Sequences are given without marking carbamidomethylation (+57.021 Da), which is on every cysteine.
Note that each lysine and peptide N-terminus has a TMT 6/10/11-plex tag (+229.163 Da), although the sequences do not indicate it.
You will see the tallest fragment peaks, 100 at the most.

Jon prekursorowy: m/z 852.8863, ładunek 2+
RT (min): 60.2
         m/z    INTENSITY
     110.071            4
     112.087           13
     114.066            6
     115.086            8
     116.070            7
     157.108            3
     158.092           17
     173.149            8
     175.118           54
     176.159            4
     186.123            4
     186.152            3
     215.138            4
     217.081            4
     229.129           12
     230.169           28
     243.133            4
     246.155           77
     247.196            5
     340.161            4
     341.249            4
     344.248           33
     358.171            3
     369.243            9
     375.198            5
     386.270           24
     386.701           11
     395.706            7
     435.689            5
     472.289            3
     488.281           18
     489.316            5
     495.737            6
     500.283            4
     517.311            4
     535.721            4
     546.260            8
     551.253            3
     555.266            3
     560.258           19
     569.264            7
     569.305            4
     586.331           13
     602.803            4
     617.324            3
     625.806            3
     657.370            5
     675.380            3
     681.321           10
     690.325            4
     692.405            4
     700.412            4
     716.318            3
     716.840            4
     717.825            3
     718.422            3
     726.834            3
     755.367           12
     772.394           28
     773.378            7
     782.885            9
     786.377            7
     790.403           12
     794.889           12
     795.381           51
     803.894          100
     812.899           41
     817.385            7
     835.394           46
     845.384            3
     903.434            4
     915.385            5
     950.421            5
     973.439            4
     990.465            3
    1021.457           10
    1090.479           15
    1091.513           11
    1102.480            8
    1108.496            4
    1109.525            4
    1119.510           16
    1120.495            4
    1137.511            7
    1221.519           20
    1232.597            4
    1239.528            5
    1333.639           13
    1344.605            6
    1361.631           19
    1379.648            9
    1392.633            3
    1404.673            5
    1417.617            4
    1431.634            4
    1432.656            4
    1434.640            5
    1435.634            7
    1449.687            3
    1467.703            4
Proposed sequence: RMS[Phospho]ADMSEIEAR [99%]
Monoisotopic mass: 1703.7575 Da | Intensity explained: 58% | Bonds covered: 10 of 11 | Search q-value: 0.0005 | From protein: Mitogen-activated protein kinase kinase kinase 7 (MAP3K7, O43318) | Protein's organism: Homo sapiens | Measured neutral mass: 1703.758 Da
Assigned peaks: 175.12: y1, 246.16: y2, 375.20: y3, 488.28: y4, 617.32: y5, 835.39: y7, 950.42: y8, 1021.46: y9, 386.27: b1, 517.31: b2, 157.11: y1-H2O, 158.09: y1-NH3, 229.13: y2-NH3, 358.17: y3-NH3, 817.39: y7-H2O, 1090.48: y10-H3PO4, 1221.52: y11-H3PO4, 500.28: b2-NH3, 586.33: b3-H3PO4, 657.37: b4-H3PO4, 772.39: b5-H3PO4, 903.43: b6-H3PO4, 990.47: b7-H3PO4, 495.74: b7-H3PO4++, 535.72: b7-H2O++, 1119.51: b8-H3PO4, 560.26: b8-H3PO4++, 1232.60: b9-H3PO4, 1361.63: b10-H3PO4, 681.32: b10-H3PO4++, 716.84: b11-H3PO4++, 489.32: a2, 803.89: precursor-H3PO4++, 215.14: internal EI-CO, 217.08: internal SE, 243.13: internal EI, 112.09: imm R-NH3, 230.17: intact tag

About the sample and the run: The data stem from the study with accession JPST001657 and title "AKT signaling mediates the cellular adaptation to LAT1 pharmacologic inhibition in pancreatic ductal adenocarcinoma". Species: Homo sapiens. Digestion protease: trypsin. Which instrument? Q Exactive.